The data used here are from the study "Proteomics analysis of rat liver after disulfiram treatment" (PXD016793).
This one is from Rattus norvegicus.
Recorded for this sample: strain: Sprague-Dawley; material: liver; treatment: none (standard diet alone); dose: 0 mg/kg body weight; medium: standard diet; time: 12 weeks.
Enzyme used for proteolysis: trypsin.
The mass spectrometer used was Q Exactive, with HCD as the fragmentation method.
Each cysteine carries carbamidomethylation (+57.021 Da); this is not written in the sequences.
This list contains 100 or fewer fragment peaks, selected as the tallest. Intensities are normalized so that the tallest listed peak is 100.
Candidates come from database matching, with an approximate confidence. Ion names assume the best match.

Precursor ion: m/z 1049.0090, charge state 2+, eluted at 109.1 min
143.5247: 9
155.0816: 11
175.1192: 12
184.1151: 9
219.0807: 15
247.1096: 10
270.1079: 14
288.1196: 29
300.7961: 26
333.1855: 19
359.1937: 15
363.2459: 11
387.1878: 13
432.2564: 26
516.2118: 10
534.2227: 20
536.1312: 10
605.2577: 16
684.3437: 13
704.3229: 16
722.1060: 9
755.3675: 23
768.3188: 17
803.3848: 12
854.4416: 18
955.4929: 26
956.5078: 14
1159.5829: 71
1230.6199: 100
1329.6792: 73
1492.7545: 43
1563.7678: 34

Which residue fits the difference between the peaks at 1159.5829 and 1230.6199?
A gap of 71.0370 fits alanine (A), residue mass 71.0371.

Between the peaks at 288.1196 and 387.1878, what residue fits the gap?
With a residue mass of 99.0684, valine (V) matches the gap of 99.0682.

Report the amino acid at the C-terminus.
Arginine (R)

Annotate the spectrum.
y1+ +R 175.1192; y3+ +SA 333.1855; y4+ +V 432.2564; y6+ +HD 684.3437; y7+ +A 755.3675; y8+ +V 854.4416; y9+ +T 955.4929; y11+ +GF 1159.5829; y12+ +A 1230.6199; y13+ +V 1329.6792; y14+ +Y 1492.7545; y15+ +A 1563.7678; b3+ +ATD 288.1196; b4+ +V 387.1878; b5+ +M(ox) 534.2227; b6+ +A 605.2577; b7+ +Y 768.3188; b2-H2O+ 155.0816; b3-H2O+ 270.1079; b5-H2O+ 516.2118; b7-CH4SO+ 704.3229; a4+ 359.1937; int M(ox)A 219.0807; int VM(ox) 247.1096

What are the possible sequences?
1. ATDVM(ox)AYVAGFTVAHDVSAR (prob. 0.99)

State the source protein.
Oxaloacetate tautomerase Fahd2a, mitochondrial (Fahd2a, B2RYW9), residues 175 to 194.

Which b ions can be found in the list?
b3, b4, b5, b6 and b7.